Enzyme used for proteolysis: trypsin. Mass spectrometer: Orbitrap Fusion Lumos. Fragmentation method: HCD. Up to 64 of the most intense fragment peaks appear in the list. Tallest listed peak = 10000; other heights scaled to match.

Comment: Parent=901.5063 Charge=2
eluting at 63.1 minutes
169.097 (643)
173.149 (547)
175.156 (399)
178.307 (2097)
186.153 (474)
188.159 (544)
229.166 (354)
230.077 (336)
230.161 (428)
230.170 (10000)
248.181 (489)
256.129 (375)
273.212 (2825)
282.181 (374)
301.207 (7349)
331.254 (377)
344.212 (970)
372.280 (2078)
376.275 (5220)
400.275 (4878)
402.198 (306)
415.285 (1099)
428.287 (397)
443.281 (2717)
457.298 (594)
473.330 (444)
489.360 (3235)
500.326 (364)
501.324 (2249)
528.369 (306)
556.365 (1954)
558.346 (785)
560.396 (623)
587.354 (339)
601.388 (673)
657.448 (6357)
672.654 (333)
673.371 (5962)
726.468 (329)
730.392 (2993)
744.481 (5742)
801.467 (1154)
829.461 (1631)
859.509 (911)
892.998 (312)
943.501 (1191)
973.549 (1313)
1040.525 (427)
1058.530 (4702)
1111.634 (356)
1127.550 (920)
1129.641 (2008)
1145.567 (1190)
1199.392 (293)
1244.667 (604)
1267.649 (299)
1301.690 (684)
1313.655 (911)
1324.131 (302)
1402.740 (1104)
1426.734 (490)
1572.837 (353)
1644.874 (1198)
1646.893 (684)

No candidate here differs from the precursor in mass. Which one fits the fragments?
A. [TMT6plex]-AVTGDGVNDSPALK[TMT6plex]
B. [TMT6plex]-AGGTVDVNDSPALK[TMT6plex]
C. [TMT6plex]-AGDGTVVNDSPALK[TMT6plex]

A
Looking at matched b and y ions, we get 23 for A, 15 for B and 15 for C.

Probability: 0.99
Ions assigned:
mz,ion
230.170,whole tag
301.207,b1
657.448,y4
673.371,b5
744.481,y5
376.275,y1
400.275,b2
1058.530,b9
489.360,y2
730.392,b6
273.212,a1
501.324,b3
372.280,a2
1129.641,y9
829.461,b7
973.549,y7
943.501,b8
1145.567,b10
801.467,a7
1402.740,y12
1127.550,b10-H2O
859.509,y6
1313.655,b12
558.346,b4
1301.690,y11
169.097,int PA
560.396,y3
1244.667,y10
1426.734,b13
473.330,a3
1040.525,b9-H2O
256.129,int SPA
282.181,int PAL
1111.634,y9-H2O
230.077,int ND
726.468,y5-H2O
892.998,precursor-NH3²⁺